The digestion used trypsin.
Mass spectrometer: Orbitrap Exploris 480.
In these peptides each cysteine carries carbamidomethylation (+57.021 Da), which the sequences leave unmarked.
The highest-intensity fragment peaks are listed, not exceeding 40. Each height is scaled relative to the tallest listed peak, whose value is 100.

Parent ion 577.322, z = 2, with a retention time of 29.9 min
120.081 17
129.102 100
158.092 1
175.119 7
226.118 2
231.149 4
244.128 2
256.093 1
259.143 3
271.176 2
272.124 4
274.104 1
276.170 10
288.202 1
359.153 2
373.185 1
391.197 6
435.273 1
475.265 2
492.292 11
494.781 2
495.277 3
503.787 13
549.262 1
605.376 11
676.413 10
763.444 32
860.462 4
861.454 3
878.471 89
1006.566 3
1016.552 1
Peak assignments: y1 +R (175.119) | y2 +L (288.202) | y3 +F (435.273) | y4 +G (492.292) | y5 +L (605.376) | y6 +A (676.413) | y7 +S (763.444) | y8 +D (878.471) | y9 +K (1006.566) | y9++ (503.787) | b2 +FK (276.170) | b3 +D (391.197) | b5 +SA (549.262) | y1-NH3 (158.092) | y2-NH3 (271.176) | y4-NH3 (475.265) | y8-H2O (860.462) | y9-H2O++ (494.781) | y9-NH3++ (495.277) | b2-NH3 (259.143) | b3-H2O (373.185) | internal KD (244.128) | internal DSA-H2O (256.093) | internal DSA (274.104) | imm. F (120.081)
Plausible peptides:
#1 FKDSALGFLR 99%
Modified residues: none
Formula: C54H84N14O14
Calculated mass: 1152.6291 Da
Intensity explained: 67%
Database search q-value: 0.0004
Cleavage: one end was not made by the enzyme